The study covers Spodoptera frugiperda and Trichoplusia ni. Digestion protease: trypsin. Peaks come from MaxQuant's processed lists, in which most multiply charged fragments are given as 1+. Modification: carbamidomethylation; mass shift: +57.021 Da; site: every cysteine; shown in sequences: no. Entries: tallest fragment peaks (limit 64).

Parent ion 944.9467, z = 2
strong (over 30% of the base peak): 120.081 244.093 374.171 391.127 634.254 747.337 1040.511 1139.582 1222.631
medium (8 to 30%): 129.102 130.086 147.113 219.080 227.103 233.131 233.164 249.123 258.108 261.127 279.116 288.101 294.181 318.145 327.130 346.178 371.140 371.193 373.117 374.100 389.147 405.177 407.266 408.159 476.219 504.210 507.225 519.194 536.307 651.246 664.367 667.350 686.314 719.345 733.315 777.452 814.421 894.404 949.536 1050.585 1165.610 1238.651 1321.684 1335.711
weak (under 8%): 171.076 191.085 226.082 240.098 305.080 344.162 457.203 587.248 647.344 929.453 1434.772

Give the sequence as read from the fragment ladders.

With a charge of 2+, the precursor at m/z 944.9467 amounts to 1887.879 Da as a neutral molecule.

We read the y series from the C-terminus, starting from water plus a proton (19.018):
y1 147.113: +128.095 = K
y2 294.181: +147.068 = F
y3 407.266: +113.085 = L/I
y4 536.307: +129.041 = E
y5 667.350: +131.043 = M
y6 814.421: +147.071 = F
y8 1040.511: +226.090 = a gap that could be E + P
y9 1139.582: +99.071 = V
y10 1238.651: +99.069 = V
The whole peptide (MH+) lies 650.24 above the last y ion, matching a gap, left open

Beginning at a proton (1.007), read the b ions from the N-terminus:
b2 244.093: +243.086 = a gap that could be D + Q, or E + N, or G + W
b3 391.127: +147.034 = M(+15.99)
b4 504.210: +113.083 = L/I
b5 651.246: +147.036 = M(+15.99)

These singly charged ions give only part of the sequence: [gap 243.086]M(ox)LM(ox)VV[gap 226.090]FMELFK. Any L could be I.

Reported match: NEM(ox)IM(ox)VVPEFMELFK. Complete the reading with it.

The gap of 243.086 is NE, calculated 243.086.
The gap of 226.090 is PE, calculated 226.095.
The peptide's calculated mass is 1887.882 Da.

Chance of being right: 99%
Annotation: 120.081 is immonium F, 129.102 is y1-H2O+, 130.086 is y1-NH3+, 147.113 is y1+, 226.082 is b2-H2O+, 227.103 is internal PE, 233.131 is internal M(ox)I-CO, 244.093 is b2+, 261.127 is internal M(ox)I, 279.116 is internal FM, 294.181 is y2+, 327.130 is b3-CH4SO+, 346.178 is internal M(ox)VV, 373.117 is b3-H2O+, 374.100 is b3-NH3+, 374.171 is internal PEF, 391.127 is b3+, 407.266 is y3+, 408.159 is internal M(ox)IM(ox), 476.219 is a4+, 504.210 is b4+, 536.307 is y4+, 587.248 is b5-CH4SO+, 634.254 is internal PEFME, 651.246 is b5+, 667.350 is y5+, 686.314 is b6-CH4SO+, 747.337 is internal PEFMEL, 814.421 is y6+, 1040.511 is y8+, 1139.582 is y9+, 1238.651 is y10+, 1321.684 is y11-CH4SO+, 1434.772 is y12-CH4SO+